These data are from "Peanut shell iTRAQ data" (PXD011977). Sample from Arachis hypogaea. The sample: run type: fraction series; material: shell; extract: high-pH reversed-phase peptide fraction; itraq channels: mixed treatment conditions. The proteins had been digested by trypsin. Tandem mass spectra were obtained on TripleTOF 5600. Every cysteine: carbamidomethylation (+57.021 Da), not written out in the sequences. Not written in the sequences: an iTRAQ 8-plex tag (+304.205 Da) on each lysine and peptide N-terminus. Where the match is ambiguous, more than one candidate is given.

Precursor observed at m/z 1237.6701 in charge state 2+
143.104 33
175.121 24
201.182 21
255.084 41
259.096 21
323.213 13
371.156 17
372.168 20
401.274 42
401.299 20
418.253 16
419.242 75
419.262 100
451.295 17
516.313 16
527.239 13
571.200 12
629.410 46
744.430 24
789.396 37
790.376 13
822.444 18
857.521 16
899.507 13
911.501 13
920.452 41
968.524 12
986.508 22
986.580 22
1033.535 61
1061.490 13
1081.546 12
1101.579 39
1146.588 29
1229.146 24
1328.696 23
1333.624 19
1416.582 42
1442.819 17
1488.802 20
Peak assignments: 175.121 -> y1, 419.262 -> b1, 516.313 -> b2, 629.410 -> y5, 744.430 -> y6, 789.396 -> b5, 857.521 -> y7, 920.452 -> b6, 968.524 -> y8-H2O, 1033.535 -> b7, 1101.579 -> y9, 1229.146 -> parent-NH3 2+, 1328.696 -> y11, 1488.802 -> b11
Peptide: NPSADMLLQVDELDLDLIR
Est. probability: 99%
Chemical formula: C100[13C]7H180N27[15N]O36S | Share of listed intensity explained: 45% | Backbone bonds with an ion: 12 of 18 | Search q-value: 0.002 | Observed mass: 2473.326 Da